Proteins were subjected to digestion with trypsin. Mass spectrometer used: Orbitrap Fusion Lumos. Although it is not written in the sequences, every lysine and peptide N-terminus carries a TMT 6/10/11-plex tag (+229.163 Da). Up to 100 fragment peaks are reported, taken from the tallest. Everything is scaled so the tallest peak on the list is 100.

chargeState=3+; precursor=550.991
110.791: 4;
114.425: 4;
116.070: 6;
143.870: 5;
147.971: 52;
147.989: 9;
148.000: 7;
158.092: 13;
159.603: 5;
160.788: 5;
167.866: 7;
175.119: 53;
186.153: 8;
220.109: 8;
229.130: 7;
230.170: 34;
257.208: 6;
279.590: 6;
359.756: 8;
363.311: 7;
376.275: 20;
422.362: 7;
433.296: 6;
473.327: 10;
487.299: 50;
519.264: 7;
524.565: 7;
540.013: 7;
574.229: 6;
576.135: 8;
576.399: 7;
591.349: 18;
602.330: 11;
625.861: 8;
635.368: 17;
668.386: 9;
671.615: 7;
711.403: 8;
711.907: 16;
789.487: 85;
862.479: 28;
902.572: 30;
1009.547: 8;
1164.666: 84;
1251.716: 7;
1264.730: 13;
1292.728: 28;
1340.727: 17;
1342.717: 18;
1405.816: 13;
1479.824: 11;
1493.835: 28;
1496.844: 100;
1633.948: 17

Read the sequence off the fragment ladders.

Since the precursor at m/z 550.991 has charge 3+, its neutral mass is 1649.951 Da.

Start at 19.018 (water plus a proton) and follow the y series from the C-terminus:
y1 175.119: +156.101 = R
y 487.299: +312.180 = a stretch that the mass alone does not identify
y 602.330: +115.031 = D
y 862.479: +260.149 = perhaps F + L/I (order unknown)
Final y -> MH+: 788.48 = a stretch that the mass alone does not identify

The b series is read from the N-terminus and starts from a proton (1.007):
b 789.487: +788.480 = a stretch that the mass alone does not identify
b 902.572: +113.085 = L/I
b 1164.666: +262.094 = perhaps D + F, or M + M (order unknown)
b 1292.728: +128.062 = Q
b 1405.816: +113.088 = L/I
Step from the final b ion to the whole peptide (MH+ - H2O): 227.13 = perhaps A + R, or L/I + N, or Q + V (order unknown)

Given the precursor mass, the b ion at 902.572 and the y ion at 602.330 break bonds that are 147.06 apart: F
Given the precursor mass, the b ion at 1405.816 and the y ion at 175.119 break bonds that are 71.03 apart: A

Partial sequence: <gap 788.480>LFDQLAR. I and L are not distinguished.

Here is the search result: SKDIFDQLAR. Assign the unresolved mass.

(tmt)-SK(tmt)D weighs 788.480, for the gap of 788.480.
The whole peptide comes to 1649.951 Da, against 1649.951 measured.

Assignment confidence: firm
Fragment ions:
m/z 158.092: y1-NH3
m/z 175.119: y1
m/z 229.130: y2-NH3
m/z 230.170: tag ion
m/z 487.299: y4
m/z 602.330: y5
m/z 789.487: b3
m/z 862.479: y7
m/z 902.572: b4
m/z 1164.666: b6
m/z 1264.730: a7
m/z 1292.728: b7
m/z 1405.816: b8